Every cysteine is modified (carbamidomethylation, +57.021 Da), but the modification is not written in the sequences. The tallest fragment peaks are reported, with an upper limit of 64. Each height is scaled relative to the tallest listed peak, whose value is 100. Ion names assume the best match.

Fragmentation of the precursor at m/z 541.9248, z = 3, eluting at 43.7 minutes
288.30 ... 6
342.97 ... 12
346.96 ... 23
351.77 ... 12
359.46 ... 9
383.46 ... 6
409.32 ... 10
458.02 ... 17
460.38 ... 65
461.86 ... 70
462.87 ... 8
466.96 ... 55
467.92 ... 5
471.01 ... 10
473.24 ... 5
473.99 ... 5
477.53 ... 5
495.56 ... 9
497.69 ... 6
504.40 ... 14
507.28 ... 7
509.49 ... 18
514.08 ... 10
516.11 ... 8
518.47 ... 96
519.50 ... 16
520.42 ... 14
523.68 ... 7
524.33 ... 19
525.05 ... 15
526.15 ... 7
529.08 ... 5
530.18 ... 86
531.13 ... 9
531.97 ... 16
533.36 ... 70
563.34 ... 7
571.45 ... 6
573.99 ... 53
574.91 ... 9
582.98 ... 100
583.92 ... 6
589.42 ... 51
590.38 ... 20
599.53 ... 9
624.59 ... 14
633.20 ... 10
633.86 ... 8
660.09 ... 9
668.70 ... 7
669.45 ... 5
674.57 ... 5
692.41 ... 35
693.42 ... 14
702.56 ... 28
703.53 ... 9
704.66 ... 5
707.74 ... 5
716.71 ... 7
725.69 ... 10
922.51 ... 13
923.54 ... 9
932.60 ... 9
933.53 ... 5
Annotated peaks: 288.30 is y2 | 346.96 is b7(2+) | 351.77 is y6(2+) | 359.46 is y3 | 409.32 is b4 or y7(2+) | 460.38 is y4 | 461.86 is b9(2+) | 466.96 is y8(2+) | 509.49 is b10-H2O(2+) | 518.47 is b10(2+) | 563.34 is b6 | 571.45 is y5-H2O | 573.99 is b11-H2O(2+) | 582.98 is b11(2+) | 589.42 is y5 | 590.38 is y5+i | 599.53 is y11-H2O(2+) | 624.59 is b12-H2O(2+) | 660.09 is b13-H2O(2+) | 692.41 is b7 | 693.42 is b7+i | 702.56 is y6 | 703.53 is y6+i | 725.69 is b14(2+) | 922.51 is b9 | 923.54 is b9+i | 932.60 is y8 | 933.53 is y8+i
Likeliest peptide: GHVDPGEN[Deamidated]DLETALR, 90%
PTMs: deamidation on N8; Elemental formula: C67H106N20O27; Calculated monoisotopic mass: 1622.7536 Da; Error: -0.7 ppm; Explained intensity: 62%; Bond coverage: 8 of 14; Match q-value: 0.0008; Organism: Mus musculus; Observed mass: 1622.753 Da

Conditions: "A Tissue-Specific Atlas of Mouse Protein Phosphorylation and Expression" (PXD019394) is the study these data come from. The sample was taken from Mus musculus. Sample conditions: run type: fraction series; material: brain; extract: whole proteome, in-gel tryptic digest; fraction: 12. The enzyme used for digestion was trypsin. Instrument: LTQ Orbitrap (fragmentation by CID). Expect fragment mass errors of up to 0.5 m/z.